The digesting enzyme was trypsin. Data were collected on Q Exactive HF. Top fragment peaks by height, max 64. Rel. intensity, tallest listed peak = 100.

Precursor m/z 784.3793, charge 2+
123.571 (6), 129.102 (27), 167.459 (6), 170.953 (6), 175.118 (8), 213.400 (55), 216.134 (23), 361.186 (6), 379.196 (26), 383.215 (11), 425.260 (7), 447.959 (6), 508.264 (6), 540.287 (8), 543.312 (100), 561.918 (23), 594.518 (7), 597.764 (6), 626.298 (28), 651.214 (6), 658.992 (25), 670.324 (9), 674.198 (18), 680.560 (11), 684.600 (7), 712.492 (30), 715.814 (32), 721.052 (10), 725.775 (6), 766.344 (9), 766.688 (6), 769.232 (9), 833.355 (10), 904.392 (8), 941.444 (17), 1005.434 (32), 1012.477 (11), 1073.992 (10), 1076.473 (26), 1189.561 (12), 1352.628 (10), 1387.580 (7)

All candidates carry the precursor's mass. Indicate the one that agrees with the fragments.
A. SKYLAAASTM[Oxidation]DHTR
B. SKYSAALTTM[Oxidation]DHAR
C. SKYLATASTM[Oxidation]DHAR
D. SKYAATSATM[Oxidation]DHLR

(C)
The number of matched b and y ions is 7 for A, 6 for B, 10 for C and 7 for D.

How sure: 0.99
Peaks accounted for: 175.118 = y1, 383.215 = y3, 833.355 = y7, 904.392 = y8, 1005.434 = y9, 1076.473 = y10, 1189.561 = y11, 1352.628 = y12, 216.134 = b2, 379.196 = b3, 941.444 = y9-CH4SO, 1012.477 = y10-CH4SO, 361.186 = b3-H2O